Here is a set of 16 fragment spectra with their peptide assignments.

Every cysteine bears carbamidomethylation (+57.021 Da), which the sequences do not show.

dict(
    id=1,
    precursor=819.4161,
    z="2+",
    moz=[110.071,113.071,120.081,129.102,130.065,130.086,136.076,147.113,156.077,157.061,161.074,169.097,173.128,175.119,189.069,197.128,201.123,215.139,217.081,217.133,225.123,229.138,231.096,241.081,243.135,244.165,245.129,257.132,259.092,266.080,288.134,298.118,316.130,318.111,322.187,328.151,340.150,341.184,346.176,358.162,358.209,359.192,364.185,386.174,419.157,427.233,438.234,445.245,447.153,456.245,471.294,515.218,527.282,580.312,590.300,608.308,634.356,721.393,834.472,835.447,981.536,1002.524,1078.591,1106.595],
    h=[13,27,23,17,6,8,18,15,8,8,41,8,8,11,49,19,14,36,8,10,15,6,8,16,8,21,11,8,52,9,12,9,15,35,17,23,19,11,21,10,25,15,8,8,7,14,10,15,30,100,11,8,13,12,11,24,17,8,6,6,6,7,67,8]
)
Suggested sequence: GMEEIPFTVYINPK (99%)
Chemical formula: C76H116N16O22S; Matched intensity: 43%; Protein's organism: Spodoptera frugiperda; Precursor neutral mass: 1636.818 Da
Annotation: {"120.081": "immonium F", "129.102": "y1-H2O", "130.086": "y1-NH3", "136.076": "immonium Y", "147.113": "y1", "161.074": "a2", "189.069": "b2", "244.165": "y2", "318.111": "b3", "341.184": "y3-NH3", "346.176": "PFT internal", "358.209": "y3", "364.185": "TVY internal", "419.157": "a4", "445.245": "PFTV internal", "447.153": "b4", "471.294": "y4", "608.308": "PFTVY internal", "634.356": "y5", "721.393": "PFTVYI internal", "834.472": "y7", "981.536": "y8", "1078.591": "y9"}

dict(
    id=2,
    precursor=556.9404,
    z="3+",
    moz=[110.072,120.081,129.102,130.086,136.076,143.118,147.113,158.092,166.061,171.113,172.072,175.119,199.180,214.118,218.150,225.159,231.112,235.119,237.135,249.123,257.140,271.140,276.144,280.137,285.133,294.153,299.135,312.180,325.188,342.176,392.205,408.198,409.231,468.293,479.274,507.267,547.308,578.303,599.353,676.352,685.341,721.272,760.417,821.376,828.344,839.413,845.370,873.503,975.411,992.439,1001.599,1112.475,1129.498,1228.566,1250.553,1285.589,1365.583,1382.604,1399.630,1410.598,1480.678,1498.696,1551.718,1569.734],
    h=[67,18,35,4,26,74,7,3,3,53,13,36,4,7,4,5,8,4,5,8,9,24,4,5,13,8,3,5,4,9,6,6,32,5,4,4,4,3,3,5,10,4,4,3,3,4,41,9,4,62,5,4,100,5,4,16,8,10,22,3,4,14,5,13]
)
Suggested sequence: VAVNGVHFCEFPHR (99%)
Chemical formula: C75H109N23O19S; Matched intensity: 79%; Precursor neutral mass: 1667.799 Da
Annotation: {"110.072": "immonium H", "120.081": "immonium F", "143.118": "a2", "158.092": "y1-NH3", "171.113": "b2", "172.072": "NG internal", "175.119": "y1", "214.118": "VN internal", "235.119": "PH internal", "237.135": "VH internal", "257.140": "HF-CO internal", "271.140": "VNG internal", "285.133": "HF internal", "294.153": "GVH internal", "312.180": "y2", "342.176": "AVNG internal", "392.205": "y3-NH3", "408.198": "NGVH internal", "409.231": "y3", "685.341": "y5", "828.344": "y6-NH3", "845.370": "y6", "975.411": "y7-NH3", "992.439": "y7", "1112.475": "y8-NH3", "1129.498": "y8", "1228.566": "y9", "1285.589": "y10", "1382.604": "y11-NH3", "1399.630": "y11", "1480.678": "y12-H2O", "1498.696": "y12", "1551.718": "y13-H2O", "1569.734": "y13"}

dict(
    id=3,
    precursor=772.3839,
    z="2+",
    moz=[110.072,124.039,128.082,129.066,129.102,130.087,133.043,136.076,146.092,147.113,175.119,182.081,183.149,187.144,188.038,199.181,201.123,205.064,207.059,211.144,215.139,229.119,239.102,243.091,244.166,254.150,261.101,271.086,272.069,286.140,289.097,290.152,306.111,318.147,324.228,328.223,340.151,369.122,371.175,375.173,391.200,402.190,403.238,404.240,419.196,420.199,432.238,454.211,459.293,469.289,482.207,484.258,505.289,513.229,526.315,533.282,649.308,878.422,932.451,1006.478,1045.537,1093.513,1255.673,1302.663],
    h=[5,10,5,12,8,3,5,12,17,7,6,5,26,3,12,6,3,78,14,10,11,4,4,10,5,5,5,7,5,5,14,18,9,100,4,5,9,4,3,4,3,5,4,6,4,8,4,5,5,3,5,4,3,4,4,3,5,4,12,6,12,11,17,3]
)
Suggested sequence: QCPILCPSEAQLK (90%)
Chemical formula: C65H110N18O21S2; Matched intensity: 18%; Precursor neutral mass: 1542.753 Da
Annotation: {"129.102": "y1-H2O", "130.087": "y1-NH3", "133.043": "immonium C(cam)", "147.113": "y1", "261.101": "a2", "271.086": "b2-H2O", "272.069": "b2-NH3", "289.097": "b2", "369.122": "b3-NH3", "459.293": "y4", "482.207": "b4-NH3", "932.451": "y8", "1045.537": "y9", "1255.673": "y11"}

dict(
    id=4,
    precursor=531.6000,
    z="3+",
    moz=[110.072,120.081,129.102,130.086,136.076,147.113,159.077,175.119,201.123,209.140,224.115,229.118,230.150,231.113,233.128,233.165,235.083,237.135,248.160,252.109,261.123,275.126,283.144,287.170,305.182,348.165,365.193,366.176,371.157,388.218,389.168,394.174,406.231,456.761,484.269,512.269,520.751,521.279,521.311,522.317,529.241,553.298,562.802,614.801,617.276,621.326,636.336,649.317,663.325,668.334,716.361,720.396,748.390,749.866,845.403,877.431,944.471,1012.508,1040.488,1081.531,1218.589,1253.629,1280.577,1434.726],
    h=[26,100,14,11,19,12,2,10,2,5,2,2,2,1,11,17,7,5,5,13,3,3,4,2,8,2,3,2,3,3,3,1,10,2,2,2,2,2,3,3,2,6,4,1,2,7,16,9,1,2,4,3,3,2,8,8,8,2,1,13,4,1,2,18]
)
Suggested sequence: FLNHHVEYFTGTK (99%)
Chemical formula: C75H105N19O20; Matched intensity: 76%; Precursor neutral mass: 1591.778 Da
Annotation: {"110.072": "immonium H", "120.081": "immonium F", "129.102": "y1-H2O", "130.086": "y1-NH3", "136.076": "immonium Y", "147.113": "y1", "159.077": "TG internal", "201.123": "VE-CO internal", "209.140": "HV-CO internal", "224.115": "NH-CO internal", "229.118": "VE internal", "230.150": "y2-H2O", "233.165": "a2", "237.135": "HV internal", "248.160": "y2", "252.109": "NH internal", "275.126": "HH internal", "287.170": "y3-H2O", "305.182": "y3", "348.165": "HVE-H2O internal", "365.193": "LNH internal", "366.176": "HVE internal", "388.218": "y4-H2O", "389.168": "NHH internal", "406.231": "y4", "520.751": "b8(2+)", "529.241": "HVEY internal", "553.298": "y5", "621.326": "a5", "649.317": "b5", "716.361": "y6", "720.396": "a6", "748.390": "b6", "845.403": "y7", "877.431": "b7", "944.471": "y8", "1040.488": "b8", "1081.531": "y9", "1218.589": "y10"}

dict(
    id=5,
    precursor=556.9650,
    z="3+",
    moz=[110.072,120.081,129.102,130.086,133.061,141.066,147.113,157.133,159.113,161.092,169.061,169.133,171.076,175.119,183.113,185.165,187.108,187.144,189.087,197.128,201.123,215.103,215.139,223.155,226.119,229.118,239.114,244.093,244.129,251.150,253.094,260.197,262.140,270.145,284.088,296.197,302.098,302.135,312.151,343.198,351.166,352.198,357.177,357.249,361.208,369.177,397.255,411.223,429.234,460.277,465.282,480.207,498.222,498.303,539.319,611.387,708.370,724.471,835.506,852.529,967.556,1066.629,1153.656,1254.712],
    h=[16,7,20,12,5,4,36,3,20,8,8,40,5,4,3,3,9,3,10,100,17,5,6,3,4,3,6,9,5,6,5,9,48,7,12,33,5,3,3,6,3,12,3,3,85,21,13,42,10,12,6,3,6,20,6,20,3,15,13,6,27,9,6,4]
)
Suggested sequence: EGDITSVDQLLTHIK (99%)
Chemical formula: C72H121N19O26; Matched intensity: 32%; Precursor neutral mass: 1667.873 Da
Annotation: {"110.072": "immonium H", "129.102": "y1-H2O", "130.086": "y1-NH3", "147.113": "y1", "169.061": "b2-H2O", "260.197": "y2", "284.088": "b3-H2O", "302.098": "b3", "302.135": "SVD internal", "352.198": "LTH internal", "357.177": "DQL internal", "397.255": "y3", "465.282": "LLTH internal", "498.222": "b5-H2O", "498.303": "y4", "611.387": "y5", "724.471": "y6", "835.506": "y7-NH3", "852.529": "y7", "967.556": "y8", "1066.629": "y9", "1153.656": "y10", "1254.712": "y11"}

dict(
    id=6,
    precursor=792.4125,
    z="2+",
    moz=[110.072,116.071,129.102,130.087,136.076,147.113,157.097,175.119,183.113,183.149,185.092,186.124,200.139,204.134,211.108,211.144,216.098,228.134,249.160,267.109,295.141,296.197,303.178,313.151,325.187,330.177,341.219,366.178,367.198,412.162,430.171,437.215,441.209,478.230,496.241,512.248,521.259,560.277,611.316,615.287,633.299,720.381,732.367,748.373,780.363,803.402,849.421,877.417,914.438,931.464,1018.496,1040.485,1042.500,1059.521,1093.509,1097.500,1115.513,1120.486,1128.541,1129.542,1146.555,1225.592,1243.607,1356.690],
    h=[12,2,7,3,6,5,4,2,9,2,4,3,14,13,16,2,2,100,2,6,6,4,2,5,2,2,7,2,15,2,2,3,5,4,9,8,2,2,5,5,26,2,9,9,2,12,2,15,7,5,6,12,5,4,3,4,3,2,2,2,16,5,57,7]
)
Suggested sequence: LNLPSQQAVHEYGK (99%)
Chemical formula: C70H110N20O22; Matched intensity: 84%; Precursor neutral mass: 1582.810 Da
Annotation: {"110.072": "immonium H", "129.102": "y1-H2O", "130.087": "y1-NH3", "136.076": "immonium Y", "147.113": "y1", "157.097": "PS-CO internal", "183.149": "LP-CO internal", "185.092": "PS internal", "186.124": "y2-H2O", "200.139": "a2", "204.134": "y2", "211.108": "b2-NH3", "211.144": "LP internal", "216.098": "SQ internal", "228.134": "b2", "267.109": "HE internal", "295.141": "PSQ-H2O internal", "313.151": "PSQ internal", "325.187": "NLP internal", "341.219": "b3", "366.178": "VHE internal", "367.198": "y3", "412.162": "HEY-H2O internal", "430.171": "HEY internal", "437.215": "AVHE internal", "441.209": "PSQQ internal", "478.230": "y4-H2O", "496.241": "y4", "512.248": "PSQQA internal", "521.259": "y9-H2O(2+)", "611.316": "PSQQAV internal", "615.287": "y5-H2O", "633.299": "y5", "732.367": "y6", "803.402": "y7", "914.438": "y8-NH3", "931.464": "y8", "1042.500": "y9-NH3", "1059.521": "y9", "1128.541": "y10-H2O", "1129.542": "y10-H2O iso1", "1146.555": "y10", "1225.592": "y11-H2O", "1243.607": "y11", "1356.690": "y12"}

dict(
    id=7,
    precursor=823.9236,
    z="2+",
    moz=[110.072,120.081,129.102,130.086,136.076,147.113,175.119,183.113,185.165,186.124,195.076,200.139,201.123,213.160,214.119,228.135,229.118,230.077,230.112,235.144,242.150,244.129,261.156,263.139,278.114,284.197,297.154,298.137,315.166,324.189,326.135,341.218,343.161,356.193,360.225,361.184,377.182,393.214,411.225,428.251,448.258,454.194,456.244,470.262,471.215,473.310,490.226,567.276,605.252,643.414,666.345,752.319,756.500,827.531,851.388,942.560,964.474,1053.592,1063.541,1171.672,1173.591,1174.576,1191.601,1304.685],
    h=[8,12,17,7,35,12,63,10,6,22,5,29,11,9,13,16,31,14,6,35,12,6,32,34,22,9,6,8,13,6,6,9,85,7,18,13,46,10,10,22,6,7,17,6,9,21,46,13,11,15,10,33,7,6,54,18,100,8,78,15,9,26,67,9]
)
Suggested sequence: LDNIQVIVFDEADR (99%)
Chemical formula: C72H115N19O25; Matched intensity: 63%; Precursor neutral mass: 1645.833 Da
Annotation: {"120.081": "immonium F", "175.119": "y1", "185.165": "VI-CO internal", "200.139": "NI-CO internal", "201.123": "a2", "213.160": "VI internal", "228.135": "NI internal", "229.118": "b2", "230.077": "DN internal", "242.150": "IQ internal", "315.166": "a3", "326.135": "b3-NH3", "341.218": "IQV internal", "343.161": "b3", "356.193": "NIQ internal", "361.184": "y3", "428.251": "a4", "456.244": "b4", "490.226": "y4", "567.276": "b5-NH3", "605.252": "y5", "666.345": "b6-NH3", "752.319": "y6", "851.388": "y7", "964.474": "y8", "1063.541": "y9", "1173.591": "y10-H2O", "1174.576": "y10-NH3", "1191.601": "y10", "1304.685": "y11"}

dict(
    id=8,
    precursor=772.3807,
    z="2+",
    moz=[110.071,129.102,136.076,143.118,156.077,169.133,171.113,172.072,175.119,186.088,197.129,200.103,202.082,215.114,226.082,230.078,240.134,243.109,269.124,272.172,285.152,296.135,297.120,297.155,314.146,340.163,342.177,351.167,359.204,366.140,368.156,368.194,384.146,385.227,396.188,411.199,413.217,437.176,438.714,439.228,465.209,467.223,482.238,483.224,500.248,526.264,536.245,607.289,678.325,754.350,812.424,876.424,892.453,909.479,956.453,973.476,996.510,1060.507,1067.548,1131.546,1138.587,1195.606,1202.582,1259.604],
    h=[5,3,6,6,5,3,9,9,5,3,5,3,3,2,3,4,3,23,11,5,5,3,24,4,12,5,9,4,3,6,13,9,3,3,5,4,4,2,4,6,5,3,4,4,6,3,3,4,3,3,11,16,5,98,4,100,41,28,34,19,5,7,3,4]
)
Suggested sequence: VANGAASPPTATM(+15.99)SPR (99%)
Chemical formula: C63H106N20O23S; Matched intensity: 72%; Precursor neutral mass: 1542.747 Da
Annotation: {"143.118": "a2", "171.113": "b2", "175.119": "y1", "200.103": "GAA internal", "243.109": "ANG internal", "272.172": "y2", "285.152": "b3", "314.146": "ANGA internal", "342.177": "b4", "359.204": "y3", "396.188": "b5-NH3", "413.217": "b5", "438.714": "y8(2+)", "467.223": "b6-NH3", "607.289": "y5", "678.325": "y6", "812.424": "y8-CH4SO", "876.424": "y8", "909.479": "y9-CH4SO", "956.453": "y9-NH3", "973.476": "y9", "996.510": "y10-CH4SO", "1060.507": "y10", "1067.548": "y11-CH4SO", "1131.546": "y11", "1138.587": "y12-CH4SO", "1195.606": "y13-CH4SO", "1202.582": "y12", "1259.604": "y13"}

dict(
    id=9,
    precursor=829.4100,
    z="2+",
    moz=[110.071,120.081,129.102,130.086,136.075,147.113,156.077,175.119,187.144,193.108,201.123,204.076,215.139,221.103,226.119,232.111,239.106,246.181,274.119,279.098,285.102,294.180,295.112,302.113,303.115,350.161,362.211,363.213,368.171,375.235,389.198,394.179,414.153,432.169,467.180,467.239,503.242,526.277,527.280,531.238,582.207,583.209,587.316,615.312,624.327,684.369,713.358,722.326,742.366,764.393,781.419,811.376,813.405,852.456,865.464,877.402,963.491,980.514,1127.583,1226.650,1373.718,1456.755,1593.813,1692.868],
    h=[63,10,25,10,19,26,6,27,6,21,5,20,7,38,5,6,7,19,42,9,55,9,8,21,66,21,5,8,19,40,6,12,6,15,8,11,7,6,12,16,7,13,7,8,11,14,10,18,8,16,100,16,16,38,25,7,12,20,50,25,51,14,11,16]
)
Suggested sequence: HM(+15.99)FVFQAPPPDVTR (99%)
Chemical formula: C76H112N20O20S; Matched intensity: 57%; Precursor neutral mass: 1656.805 Da
Annotation: {"110.071": "immonium H", "120.081": "immonium F", "175.119": "y1", "201.123": "VT internal", "221.103": "b2-CH4SO", "285.102": "b2", "295.112": "M(+15.99)F internal", "368.171": "b3-CH4SO", "375.235": "y3", "394.179": "M(+15.99)FV internal", "432.169": "b3", "467.239": "b4-CH4SO", "503.242": "a4", "531.238": "b4", "587.316": "y5", "684.369": "y6", "742.366": "b6-CH4SO", "764.393": "y7-NH3", "781.419": "y7", "813.405": "b7-CH4SO", "852.456": "y8", "877.402": "b7", "963.491": "y9-NH3", "980.514": "y9", "1127.583": "y10", "1226.650": "y11", "1373.718": "y12", "1456.755": "y13-CH4SO"}

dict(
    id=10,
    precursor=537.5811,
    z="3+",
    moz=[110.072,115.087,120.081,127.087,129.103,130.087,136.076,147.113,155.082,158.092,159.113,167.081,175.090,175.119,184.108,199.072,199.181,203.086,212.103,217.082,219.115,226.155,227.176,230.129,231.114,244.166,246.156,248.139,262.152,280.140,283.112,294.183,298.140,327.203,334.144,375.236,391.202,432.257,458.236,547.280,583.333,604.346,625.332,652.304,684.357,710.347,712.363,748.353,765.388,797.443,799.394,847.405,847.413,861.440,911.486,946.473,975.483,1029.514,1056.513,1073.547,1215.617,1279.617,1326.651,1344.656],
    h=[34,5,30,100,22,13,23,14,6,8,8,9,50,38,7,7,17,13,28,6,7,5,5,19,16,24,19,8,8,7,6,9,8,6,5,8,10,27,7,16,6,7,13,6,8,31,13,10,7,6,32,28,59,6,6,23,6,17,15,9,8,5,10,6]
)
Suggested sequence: AMESVM(+15.99)VHYDGTVR (98%)
Chemical formula: C67H107N19O23S2; Matched intensity: 34%; Precursor neutral mass: 1609.721 Da
Annotation: {"110.072": "immonium H", "136.076": "immonium Y", "158.092": "y1-NH3", "175.090": "a2", "175.119": "y1", "203.086": "b2", "334.144": "SVM(+15.99) internal", "375.236": "y3", "432.257": "y4", "547.280": "y5", "710.347": "y6", "847.405": "y7", "946.473": "y8", "1029.514": "y9-CH4SO", "1215.617": "y11-CH4SO", "1279.617": "y11", "1344.656": "y12-CH4SO"}

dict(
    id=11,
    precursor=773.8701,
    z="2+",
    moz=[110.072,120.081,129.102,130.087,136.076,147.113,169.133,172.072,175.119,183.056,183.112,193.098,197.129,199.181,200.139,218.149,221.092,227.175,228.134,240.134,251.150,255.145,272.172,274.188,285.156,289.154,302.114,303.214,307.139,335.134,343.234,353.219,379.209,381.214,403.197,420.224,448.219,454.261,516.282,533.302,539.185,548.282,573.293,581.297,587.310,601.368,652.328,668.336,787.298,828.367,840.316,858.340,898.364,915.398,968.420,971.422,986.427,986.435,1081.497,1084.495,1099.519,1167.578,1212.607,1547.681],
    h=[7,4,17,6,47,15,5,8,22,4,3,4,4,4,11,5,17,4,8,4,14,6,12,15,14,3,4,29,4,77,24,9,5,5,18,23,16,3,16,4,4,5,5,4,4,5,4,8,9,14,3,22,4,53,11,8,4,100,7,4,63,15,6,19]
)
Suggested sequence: YGNLLASCSYDRK (99%)
Chemical formula: C66H103N19O22S; Matched intensity: 64%; Precursor neutral mass: 1545.726 Da
Annotation: {"129.102": "y1-H2O", "130.087": "y1-NH3", "136.076": "immonium Y", "147.113": "y1", "172.072": "GN internal", "193.098": "a2", "199.181": "LL-CO internal", "200.139": "NL-CO internal", "221.092": "b2", "227.175": "LL internal", "228.134": "NL internal", "285.156": "GNL internal", "303.214": "y2", "307.139": "a3", "335.134": "b3", "420.224": "a4", "448.219": "b4", "668.336": "y5", "828.367": "y6", "898.364": "y7-NH3", "915.398": "y7", "968.420": "y8-H2O", "986.435": "y8", "1099.519": "y9", "1212.607": "y10"}

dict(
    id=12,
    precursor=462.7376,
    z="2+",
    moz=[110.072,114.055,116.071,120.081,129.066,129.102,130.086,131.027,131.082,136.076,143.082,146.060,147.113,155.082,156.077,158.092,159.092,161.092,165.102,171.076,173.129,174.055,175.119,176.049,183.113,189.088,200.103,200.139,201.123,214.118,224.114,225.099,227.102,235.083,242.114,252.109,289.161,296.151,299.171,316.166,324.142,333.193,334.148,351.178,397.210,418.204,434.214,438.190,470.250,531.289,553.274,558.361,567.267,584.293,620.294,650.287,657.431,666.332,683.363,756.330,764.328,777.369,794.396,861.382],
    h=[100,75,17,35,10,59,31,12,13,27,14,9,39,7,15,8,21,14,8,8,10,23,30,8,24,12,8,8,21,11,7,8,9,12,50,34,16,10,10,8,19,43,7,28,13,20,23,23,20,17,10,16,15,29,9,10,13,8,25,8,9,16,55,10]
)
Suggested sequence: (+42.01)-AQVNHWK (99%)
Chemical formula: C42H61N13O11; Matched intensity: 53%; Precursor neutral mass: 923.461 Da
Annotation: {"110.072": "immonium H", "114.055": "b1", "129.102": "y1-H2O", "130.086": "y1-NH3", "147.113": "y1", "159.092": "immonium W", "214.118": "a2", "224.114": "NH-CO internal", "242.114": "b2", "252.109": "NH internal", "316.166": "y2-NH3", "333.193": "y2", "351.178": "VNH internal", "438.190": "NHW internal", "470.250": "y3", "567.267": "y4-NH3", "584.293": "y4", "666.332": "y5-NH3", "683.363": "y5", "794.396": "y6-NH3"}

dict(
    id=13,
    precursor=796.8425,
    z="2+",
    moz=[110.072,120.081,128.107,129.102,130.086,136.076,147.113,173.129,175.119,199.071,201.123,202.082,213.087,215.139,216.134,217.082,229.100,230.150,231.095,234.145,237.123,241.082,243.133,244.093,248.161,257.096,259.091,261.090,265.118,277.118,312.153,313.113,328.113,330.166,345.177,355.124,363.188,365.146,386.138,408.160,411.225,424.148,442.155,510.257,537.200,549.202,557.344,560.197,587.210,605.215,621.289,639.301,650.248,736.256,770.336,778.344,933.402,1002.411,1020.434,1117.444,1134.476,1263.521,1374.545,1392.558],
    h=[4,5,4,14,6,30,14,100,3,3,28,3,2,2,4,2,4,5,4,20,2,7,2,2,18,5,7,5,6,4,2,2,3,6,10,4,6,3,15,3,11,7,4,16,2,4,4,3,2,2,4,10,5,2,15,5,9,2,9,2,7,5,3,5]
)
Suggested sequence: SIEENSYMEFESK (99%)
Chemical formula: C68H101N15O27S; Matched intensity: 75%; Precursor neutral mass: 1591.670 Da
Annotation: {"120.081": "immonium F", "129.102": "y1-H2O", "130.086": "y1-NH3", "136.076": "immonium Y", "147.113": "y1", "173.129": "a2", "199.071": "ES-H2O internal", "201.123": "b2", "202.082": "NS internal", "215.139": "IE-CO internal", "216.134": "y2-H2O", "217.082": "ES internal", "231.095": "EE-CO internal", "234.145": "y2", "241.082": "EE-H2O internal", "243.133": "IE internal", "244.093": "EN internal", "259.091": "EE internal", "261.090": "ME internal", "277.118": "EF internal", "312.153": "b3-H2O", "330.166": "b3", "345.177": "y3-H2O", "363.188": "y3", "365.146": "NSY internal", "408.160": "MEF internal", "510.257": "y4", "537.200": "MEFE internal", "621.289": "y5-H2O", "639.301": "y5", "770.336": "y6", "933.402": "y7", "1020.434": "y8", "1117.444": "y9-NH3", "1134.476": "y9", "1263.521": "y10", "1374.545": "y11-H2O", "1392.558": "y11"}

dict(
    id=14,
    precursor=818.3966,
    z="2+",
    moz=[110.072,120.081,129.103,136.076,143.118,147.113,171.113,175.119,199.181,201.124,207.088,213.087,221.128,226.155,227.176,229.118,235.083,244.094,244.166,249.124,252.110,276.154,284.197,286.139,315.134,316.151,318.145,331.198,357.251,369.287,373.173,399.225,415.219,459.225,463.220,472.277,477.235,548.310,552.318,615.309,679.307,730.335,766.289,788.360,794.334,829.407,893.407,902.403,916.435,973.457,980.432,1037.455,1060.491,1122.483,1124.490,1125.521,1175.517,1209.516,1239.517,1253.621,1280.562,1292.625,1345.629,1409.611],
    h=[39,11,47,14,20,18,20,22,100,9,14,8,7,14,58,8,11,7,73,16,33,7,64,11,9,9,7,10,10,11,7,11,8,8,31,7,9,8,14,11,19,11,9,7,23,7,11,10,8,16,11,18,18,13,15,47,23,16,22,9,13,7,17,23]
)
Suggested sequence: ILGLDSGSVDSNM(+15.99)SPK (99%)
Chemical formula: C67H114N18O27S; Matched intensity: 58%; Precursor neutral mass: 1634.779 Da
Annotation: {"129.103": "y1-H2O", "147.113": "y1", "199.181": "a2", "226.155": "y2-H2O", "227.176": "b2", "244.166": "y2", "284.197": "b3", "286.139": "GLD internal", "316.151": "LDS internal", "331.198": "y3", "373.173": "GLDS internal", "399.225": "LGLD internal", "615.309": "y6-CH4SO", "679.307": "y6", "730.335": "y7-CH4SO", "794.334": "y7", "829.407": "y8-CH4SO", "893.407": "y8", "916.435": "y9-CH4SO", "973.457": "y10-CH4SO", "980.432": "y9", "1037.455": "y10", "1060.491": "y11-CH4SO", "1124.490": "y11", "1175.517": "y12-CH4SO", "1239.517": "y12", "1345.629": "y14-CH4SO", "1409.611": "y14"}

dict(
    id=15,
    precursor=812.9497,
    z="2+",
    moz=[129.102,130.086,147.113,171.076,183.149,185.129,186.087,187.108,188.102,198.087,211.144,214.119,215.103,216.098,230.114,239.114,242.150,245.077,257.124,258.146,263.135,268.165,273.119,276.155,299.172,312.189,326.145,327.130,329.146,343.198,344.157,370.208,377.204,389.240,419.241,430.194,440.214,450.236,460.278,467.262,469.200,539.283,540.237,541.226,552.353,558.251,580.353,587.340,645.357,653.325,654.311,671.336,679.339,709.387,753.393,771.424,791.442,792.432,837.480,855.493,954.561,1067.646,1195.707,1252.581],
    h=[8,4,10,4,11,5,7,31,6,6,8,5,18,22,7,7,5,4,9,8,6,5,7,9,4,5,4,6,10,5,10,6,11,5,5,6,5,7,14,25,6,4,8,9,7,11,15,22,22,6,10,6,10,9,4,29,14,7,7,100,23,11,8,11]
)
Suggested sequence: DVNTGALVPIGQAIEK (99%)
Chemical formula: C71H121N19O24; Matched intensity: 72%; Precursor neutral mass: 1623.885 Da
Annotation: {"129.102": "y1-H2O", "130.086": "y1-NH3", "147.113": "y1", "183.149": "PI-CO internal", "185.129": "AL internal", "186.087": "GQ internal", "187.108": "a2", "188.102": "NT-CO internal", "198.087": "NT-H2O internal", "211.144": "PI internal", "214.119": "VN internal", "215.103": "b2", "216.098": "NT internal", "230.114": "TGA internal", "242.150": "GAL internal", "257.124": "GQA internal", "258.146": "y2-H2O", "268.165": "PIG internal", "273.119": "NTG internal", "276.155": "y2", "299.172": "IGQ internal", "329.146": "b3", "343.198": "TGAL internal", "344.157": "NTGA internal", "370.208": "IGQA internal", "389.240": "y3", "419.241": "y8-H2O(2+)", "430.194": "b4", "460.278": "y4", "467.262": "PIGQA internal", "469.200": "b5-H2O", "540.237": "b6-H2O", "541.226": "b6-NH3", "558.251": "b6", "645.357": "y6", "653.325": "b7-H2O", "654.311": "b7-NH3", "671.336": "b7", "837.480": "y8-H2O", "855.493": "y8", "954.561": "y9", "1067.646": "y10", "1195.707": "y12"}

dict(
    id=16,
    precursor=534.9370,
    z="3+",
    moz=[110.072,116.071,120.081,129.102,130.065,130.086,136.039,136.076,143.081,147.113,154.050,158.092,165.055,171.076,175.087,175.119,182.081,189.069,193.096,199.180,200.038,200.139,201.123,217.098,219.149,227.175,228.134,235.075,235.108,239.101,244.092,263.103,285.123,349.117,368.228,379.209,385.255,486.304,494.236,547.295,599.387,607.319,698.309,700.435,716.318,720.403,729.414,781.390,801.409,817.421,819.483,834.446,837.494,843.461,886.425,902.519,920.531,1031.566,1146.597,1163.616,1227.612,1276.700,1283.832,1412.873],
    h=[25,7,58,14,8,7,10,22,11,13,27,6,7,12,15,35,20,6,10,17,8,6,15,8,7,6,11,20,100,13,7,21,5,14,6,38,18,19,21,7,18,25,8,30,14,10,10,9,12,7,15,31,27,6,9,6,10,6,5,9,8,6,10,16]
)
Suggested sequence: DFINEM(+15.99)HTITPLR (99%)
Chemical formula: C70H111N19O22S; Matched intensity: 42%; Precursor neutral mass: 1601.789 Da
Annotation: {"110.072": "immonium H", "120.081": "immonium F", "158.092": "y1-NH3", "175.119": "y1", "235.108": "a2", "263.103": "b2", "368.228": "y3-NH3", "385.255": "y3", "486.304": "y4", "599.387": "y5", "700.435": "y6", "819.483": "y7-H2O", "837.494": "y7", "920.531": "y8-CH4SO", "1163.616": "y10-CH4SO", "1227.612": "y10", "1276.700": "y11-CH4SO"}

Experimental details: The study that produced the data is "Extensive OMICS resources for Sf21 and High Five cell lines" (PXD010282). The study's record names Spodoptera frugiperda and Trichoplusia ni. Cell pellets lysed by sonication in RapiGest, reduced/alkylated, TCA precipitated, LysC/trypsin digested, HLB desalted, offline high-pH RP fractionation into 10 pooled fractions; nanoLC-MS/MS DDA HCD on Orbitrap Fusion Lumos. The protein sample was treated with trypsin for digestion. The peak lists were processed by MaxQuant, which moves fragments of known charge to their 1+ m/z.